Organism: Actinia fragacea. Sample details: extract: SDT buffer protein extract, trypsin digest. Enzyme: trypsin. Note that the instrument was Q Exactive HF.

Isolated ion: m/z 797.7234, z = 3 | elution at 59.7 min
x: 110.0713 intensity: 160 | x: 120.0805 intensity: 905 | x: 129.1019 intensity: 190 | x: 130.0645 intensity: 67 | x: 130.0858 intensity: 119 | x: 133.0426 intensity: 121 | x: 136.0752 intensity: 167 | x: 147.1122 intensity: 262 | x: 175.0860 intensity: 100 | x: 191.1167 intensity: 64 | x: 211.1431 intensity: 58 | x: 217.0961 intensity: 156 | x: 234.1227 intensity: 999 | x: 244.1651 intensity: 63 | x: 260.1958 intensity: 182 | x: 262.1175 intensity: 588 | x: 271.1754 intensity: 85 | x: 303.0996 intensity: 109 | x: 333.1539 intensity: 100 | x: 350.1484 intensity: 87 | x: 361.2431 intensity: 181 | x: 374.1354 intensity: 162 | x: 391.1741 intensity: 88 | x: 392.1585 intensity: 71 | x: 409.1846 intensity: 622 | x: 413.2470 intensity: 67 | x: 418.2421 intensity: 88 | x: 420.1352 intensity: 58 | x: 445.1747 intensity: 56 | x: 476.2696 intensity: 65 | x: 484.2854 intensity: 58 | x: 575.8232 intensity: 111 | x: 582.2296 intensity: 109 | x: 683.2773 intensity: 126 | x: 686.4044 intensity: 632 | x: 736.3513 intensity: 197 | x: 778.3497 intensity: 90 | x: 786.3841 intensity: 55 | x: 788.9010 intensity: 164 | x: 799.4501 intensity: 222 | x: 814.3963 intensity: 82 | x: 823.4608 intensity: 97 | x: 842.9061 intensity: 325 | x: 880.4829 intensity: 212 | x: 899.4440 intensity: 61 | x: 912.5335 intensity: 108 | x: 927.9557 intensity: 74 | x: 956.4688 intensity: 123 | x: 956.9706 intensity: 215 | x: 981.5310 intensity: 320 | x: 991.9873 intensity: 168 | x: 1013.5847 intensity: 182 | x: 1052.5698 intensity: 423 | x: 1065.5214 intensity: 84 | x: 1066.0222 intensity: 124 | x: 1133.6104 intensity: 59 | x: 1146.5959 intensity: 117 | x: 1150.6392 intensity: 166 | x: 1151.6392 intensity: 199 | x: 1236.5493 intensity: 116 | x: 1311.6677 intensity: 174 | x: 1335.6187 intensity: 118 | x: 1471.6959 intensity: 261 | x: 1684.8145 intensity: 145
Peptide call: NFFAGGIGGVC(cam)C(cam)VATGHPLDTIK
How sure: very high
PTMs: carbamidomethylation on C11 and carbamidomethylation on C12
Calculated monoisotopic mass: 2390.1511 Da
Share of listed intensity explained: 74%
Bond coverage: 19 of 22
Order not fixed by the main ion series: N1-F2, G9-V10, P18-L19
Ions assigned: a2 = 234.1227; imm(F) = 120.0805; y6 = 686.4044; b3 = 409.1846; b2 = 262.1175; y10 = 1052.5698; y16++ = 842.9061; y9 = 981.5310; y1 = 147.1122; y13 = 1471.6959; y19++ isotope = 956.9706; y8 = 880.4829; y11 = 1151.6392; y13++ = 736.3513; y1-H2O = 129.1019; y2 = 260.1958; y3 = 361.2431; y12 = 1311.6677; y20++ = 991.9873; imm(H) = 110.0713; y16 = 1684.8145; y21++ isotope = 1066.0222; y19++ = 956.4688; imm(C(cam)) = 133.0426; y1-NH3 = 130.0858; internal FAGG = 333.1539; y7 = 823.4608; b3-H2O = 391.1741; y21++ = 1065.5214; y15++ = 814.3963; y18++ = 927.9557; b3-NH3 = 392.1585; y4 = 476.2696; y17++ = 899.4440; internal PL = 211.1431; internal VC(cam)C(cam) = 420.1352